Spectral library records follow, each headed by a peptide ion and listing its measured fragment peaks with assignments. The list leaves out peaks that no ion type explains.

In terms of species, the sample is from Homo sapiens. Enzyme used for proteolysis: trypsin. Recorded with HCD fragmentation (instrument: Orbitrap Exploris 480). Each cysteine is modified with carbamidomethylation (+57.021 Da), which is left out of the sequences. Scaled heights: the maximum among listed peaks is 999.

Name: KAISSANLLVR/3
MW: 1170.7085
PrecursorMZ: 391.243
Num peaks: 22
158.092 70 y1-NH3
175.119 463 y1
183.113 108 b2-NH3
186.087 60 AN internal
200.140 123 b2
228.135 50 NL internal
257.161 114 y2-NH3
270.662 50 b6-H2O(2+)
274.188 999 y2
313.224 135 b3
382.245 62 b4-H2O
387.272 887 y3
400.258 42 b4
469.278 208 b5-H2O
487.288 258 b5
500.356 345 y4
558.324 239 b6
597.375 149 y5-NH3
655.341 112 b7-NH3
672.368 337 b7
768.425 79 b8-NH3
785.450 61 b8
Confidence in the match: near certain, 99%

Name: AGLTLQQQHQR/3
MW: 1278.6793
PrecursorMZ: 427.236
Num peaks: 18
175.119 962 y1
242.150 269 b3
303.178 429 y2
404.196 571 y6-NH3(2+)
412.712 307 y6(2+)
440.238 401 y3
469.252 658 y7(2+)
510.775 152 y8-H2O(2+)
511.268 157 y8-NH3(2+)
519.776 999 y8(2+)
568.298 376 y4
576.320 156 y9(2+)
604.827 265 y10(2+)
679.334 168 y5-NH3
696.356 702 y5
807.379 271 y6-NH3
824.414 767 y6
937.499 157 y7
Confidence in the match: near certain, 99%

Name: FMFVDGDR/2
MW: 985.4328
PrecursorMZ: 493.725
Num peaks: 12
104.053 81 imm. M
120.081 858 imm. F
158.093 161 y1-NH3
175.119 299 y1
251.122 784 a2
279.116 253 b2
347.168 377 y3
445.168 44 y4-NH3
462.193 233 y4
561.262 325 y5
708.332 999 y6
839.371 209 y7
Confidence in the match: near certain, 99%